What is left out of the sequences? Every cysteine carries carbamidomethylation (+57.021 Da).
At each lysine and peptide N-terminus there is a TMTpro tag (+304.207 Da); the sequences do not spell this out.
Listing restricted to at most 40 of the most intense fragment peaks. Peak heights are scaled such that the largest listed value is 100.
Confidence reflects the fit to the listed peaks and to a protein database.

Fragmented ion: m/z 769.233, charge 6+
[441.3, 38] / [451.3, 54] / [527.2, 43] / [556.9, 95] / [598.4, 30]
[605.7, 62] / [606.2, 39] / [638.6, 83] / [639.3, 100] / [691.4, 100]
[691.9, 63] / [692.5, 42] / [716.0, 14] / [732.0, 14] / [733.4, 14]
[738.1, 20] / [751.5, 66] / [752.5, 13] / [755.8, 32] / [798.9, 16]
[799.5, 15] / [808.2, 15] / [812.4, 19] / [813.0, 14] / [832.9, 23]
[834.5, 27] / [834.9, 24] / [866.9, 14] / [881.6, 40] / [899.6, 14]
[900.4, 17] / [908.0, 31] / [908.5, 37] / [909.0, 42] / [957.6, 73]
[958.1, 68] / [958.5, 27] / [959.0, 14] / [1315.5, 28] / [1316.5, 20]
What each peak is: 451.3 y1+ +K | 598.4 y2+ +F | 881.6 y4+ +PW | 441.3 y4++ | 691.4 y9++ | 812.4 y11++ +LE | 798.9 b9++ | 834.5 b10++ +A | 908.5 b11++ +F | 957.6 b12++ +V
What it could be:
1. KIGYNPDTVAFVPISGWN(+0.98)GDNMLEPSANMPWFK selected as M+1 (tentative)
2. KIGYN(+0.98)PDTVAFVPISGWNGDNMLEPSANMPWFK selected as M+1 (tentative)
3. KIGYNPDTVAFVPISGWNGDN(+0.98)MLEPSANMPWFK selected as M+1 (doubtful)
Observed mass: 4609.354 Da (M+1 peak)

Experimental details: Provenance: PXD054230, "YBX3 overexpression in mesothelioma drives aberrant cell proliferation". Sample source (organism): Homo sapiens. Experimental condition: material: cultured cells; mixed conditions: mesothelioma patient-derived cell lines 7T, 8T, 13T and healthy primary control cells. Digestion was done with trypsin. These are CID spectra acquired on Orbitrap Fusion Lumos. Fragments were measured at unit resolution, so match them within 0.5 m/z.